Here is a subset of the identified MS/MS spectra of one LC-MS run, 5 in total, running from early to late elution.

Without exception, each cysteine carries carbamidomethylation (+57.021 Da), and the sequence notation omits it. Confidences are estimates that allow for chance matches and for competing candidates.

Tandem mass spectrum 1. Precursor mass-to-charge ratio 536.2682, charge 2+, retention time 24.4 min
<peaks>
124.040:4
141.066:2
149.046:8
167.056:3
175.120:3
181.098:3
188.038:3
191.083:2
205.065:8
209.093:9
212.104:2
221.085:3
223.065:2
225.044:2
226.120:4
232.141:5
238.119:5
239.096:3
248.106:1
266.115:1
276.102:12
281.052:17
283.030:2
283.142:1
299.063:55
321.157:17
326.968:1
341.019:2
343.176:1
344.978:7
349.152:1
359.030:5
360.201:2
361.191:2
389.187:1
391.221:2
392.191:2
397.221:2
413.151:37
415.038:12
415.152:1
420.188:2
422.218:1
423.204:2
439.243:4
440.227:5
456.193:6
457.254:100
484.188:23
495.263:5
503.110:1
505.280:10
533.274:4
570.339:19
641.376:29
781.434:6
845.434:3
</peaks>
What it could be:
1. EPGM[Oxidation]ALPQGR - 99%
Peak identities: 457.254 y4 | 413.151 b4-H2O | 641.376 y6 | 484.188 b5-H2O | 570.339 y5 | 276.102 internal-GM[Oxidation]A | 209.093 b2-H2O | 205.065 internal-GM[Oxidation] | 781.434 y8-CH4SO | 440.227 y4-NH3 | 232.141 y2 | 439.243 y4-H2O | 226.120 internal-PQ | 845.434 y8 | 175.120 y1 | 360.201 y3 | 266.115 b3-H2O | 283.142 internal-PQG | 389.187 internal-GM[Oxidation]AL | 343.176 y3-NH3

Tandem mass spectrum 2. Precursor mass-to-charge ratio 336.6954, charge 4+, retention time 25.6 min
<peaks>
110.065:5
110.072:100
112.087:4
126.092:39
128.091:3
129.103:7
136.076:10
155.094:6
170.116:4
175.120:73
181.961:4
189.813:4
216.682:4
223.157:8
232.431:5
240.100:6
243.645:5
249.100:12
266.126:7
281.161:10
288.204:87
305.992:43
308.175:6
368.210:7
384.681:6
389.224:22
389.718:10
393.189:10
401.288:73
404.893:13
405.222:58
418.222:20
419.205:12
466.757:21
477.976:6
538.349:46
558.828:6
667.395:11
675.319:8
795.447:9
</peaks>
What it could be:
1. [Acetyl]-IQKHQEHILR - 99%
Protein: Transcription intermediary factor 1-beta (TRIM28, Q13263)
Peak identities: 110.072 H immonium | 288.204 y2 | 401.288 y3 | 175.120 y1 | 538.349 y4 | 389.224 y6-H2O²⁺ | 466.757 y7²⁺ | 667.395 y5 | 389.718 y6-NH3²⁺ | 795.447 y6 | 266.126 internal-HQ | 112.087 R-NH3 immonium

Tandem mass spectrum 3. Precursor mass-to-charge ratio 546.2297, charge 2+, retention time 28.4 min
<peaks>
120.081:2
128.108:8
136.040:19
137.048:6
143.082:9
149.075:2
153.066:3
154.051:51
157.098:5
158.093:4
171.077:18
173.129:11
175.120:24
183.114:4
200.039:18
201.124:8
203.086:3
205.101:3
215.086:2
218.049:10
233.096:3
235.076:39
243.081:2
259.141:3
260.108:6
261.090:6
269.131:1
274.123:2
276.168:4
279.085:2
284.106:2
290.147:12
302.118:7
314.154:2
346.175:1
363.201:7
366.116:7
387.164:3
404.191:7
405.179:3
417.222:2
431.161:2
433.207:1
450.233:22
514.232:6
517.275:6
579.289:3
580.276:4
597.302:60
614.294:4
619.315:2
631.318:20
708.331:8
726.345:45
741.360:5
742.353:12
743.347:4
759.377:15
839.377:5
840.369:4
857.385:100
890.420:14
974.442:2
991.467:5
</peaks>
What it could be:
1. SM[Oxidation]MEFSSTR - 99%
Protein: Zinc finger protein 816 (ZNF816, Q0VGE8)
Peak identities: 857.385 y7 | 597.302 y5 | 726.345 y6 | 235.076 b2 | 175.120 y1 | 450.233 y4 | 171.077 b2-CH4SO | 290.147 y5-H2O²⁺ | 708.331 y6-H2O | 363.201 y3 | 302.118 b3-CH4SO | 366.116 b3 | 261.090 internal-ME | 514.232 prec-CH4SO²⁺ | 839.377 y7-H2O | 580.276 y5-NH3 | 158.093 y1-NH3 | 276.168 y2 | 259.141 y2-NH3 | 233.096 internal-ME-CO | 579.289 y5-H2O | 243.081 internal-ME-H2O | 431.161 b4-CH4SO | 279.085 internal-M[Oxidation]M | 120.081 F immonium | 346.175 y3-NH3 | 433.207 y4-NH3

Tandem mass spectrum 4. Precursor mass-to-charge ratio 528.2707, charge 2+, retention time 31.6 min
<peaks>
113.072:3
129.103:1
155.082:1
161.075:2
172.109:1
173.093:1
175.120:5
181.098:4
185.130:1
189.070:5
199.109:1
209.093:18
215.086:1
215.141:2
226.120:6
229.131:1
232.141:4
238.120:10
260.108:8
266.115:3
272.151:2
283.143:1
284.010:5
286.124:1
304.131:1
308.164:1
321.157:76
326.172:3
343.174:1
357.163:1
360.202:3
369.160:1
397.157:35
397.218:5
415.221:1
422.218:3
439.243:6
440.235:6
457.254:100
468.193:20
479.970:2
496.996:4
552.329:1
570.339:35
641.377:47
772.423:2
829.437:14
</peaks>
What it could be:
1. EPGMALPQGR - 99%
Peak identities: 457.254 y4 | 641.377 y6 | 397.157 b4-H2O | 570.339 y5 | 468.193 b5-H2O | 209.093 b2-H2O | 829.437 y8 | 260.108 internal-GMA | 226.120 internal-PQ | 439.243 y4-H2O | 189.070 internal-GM | 175.120 y1 | 232.141 y2 | 266.115 b3-H2O | 360.202 y3 | 161.075 internal-GM-CO | 772.423 y7 | 199.109 a2 | 155.082 internal-PG | 343.174 y3-NH3 | 357.163 internal-PGMA | 283.143 internal-PQG | 185.130 internal-AL | 286.124 internal-PGM | 415.221 y8²⁺

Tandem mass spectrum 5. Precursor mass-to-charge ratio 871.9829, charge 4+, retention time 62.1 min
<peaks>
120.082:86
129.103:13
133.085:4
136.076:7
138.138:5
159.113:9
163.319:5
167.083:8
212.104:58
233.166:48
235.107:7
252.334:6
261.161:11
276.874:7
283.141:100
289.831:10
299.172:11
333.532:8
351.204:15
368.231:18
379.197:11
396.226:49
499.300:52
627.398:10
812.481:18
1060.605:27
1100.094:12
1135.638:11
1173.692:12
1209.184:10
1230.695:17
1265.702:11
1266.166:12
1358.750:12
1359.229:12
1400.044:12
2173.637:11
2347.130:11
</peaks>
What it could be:
1. FLPNALISVDFAANYLTKIYGLTFGQKPNLR - 90%
Protein: Podocan (PODN, Q7Z5L7)
Peak identities: 283.141 internal-PNA | 120.082 F immonium | 212.104 internal-PN | 499.300 y4 | 396.226 internal-LPNA | 233.166 a2 | 1060.605 y9 | 812.481 y7 | 1230.695 y11 | 1358.750 y24²⁺ | 1173.692 y10 | 299.172 internal-NAL | 1265.702 y22²⁺ | 261.161 b2 | 627.398 y5 | 136.076 Y immonium

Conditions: Sample species: Homo sapiens. Proteolysis was carried out with trypsin. Tandem mass spectra were obtained by HCD.